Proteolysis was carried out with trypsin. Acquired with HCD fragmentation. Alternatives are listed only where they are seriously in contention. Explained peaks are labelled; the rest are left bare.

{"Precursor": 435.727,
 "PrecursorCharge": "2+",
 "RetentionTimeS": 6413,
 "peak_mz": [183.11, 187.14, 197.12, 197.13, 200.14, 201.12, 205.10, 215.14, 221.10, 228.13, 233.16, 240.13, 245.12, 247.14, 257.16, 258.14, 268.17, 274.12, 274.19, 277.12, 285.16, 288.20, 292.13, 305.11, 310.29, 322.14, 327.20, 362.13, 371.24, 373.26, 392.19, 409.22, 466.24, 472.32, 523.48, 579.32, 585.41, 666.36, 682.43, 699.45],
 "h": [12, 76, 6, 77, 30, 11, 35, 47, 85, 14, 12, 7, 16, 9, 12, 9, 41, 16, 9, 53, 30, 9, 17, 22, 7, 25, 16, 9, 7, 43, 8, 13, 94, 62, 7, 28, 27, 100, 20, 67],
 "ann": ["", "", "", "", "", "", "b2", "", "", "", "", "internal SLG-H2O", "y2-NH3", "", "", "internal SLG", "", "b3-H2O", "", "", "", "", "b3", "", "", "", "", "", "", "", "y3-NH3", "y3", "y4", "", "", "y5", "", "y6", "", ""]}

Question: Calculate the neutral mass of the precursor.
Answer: That works out to 869.439 Da: (m/z − 1.00728) × 2.

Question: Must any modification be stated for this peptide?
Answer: No, there is none to report.

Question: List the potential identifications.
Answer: GFSLGFSR
Probability: 0.99
Probably co-isolated: GINLVVVR (2+), giving y2 274.19, b3 285.16, y3 373.26, y4 472.32, y5 585.41, y6 699.45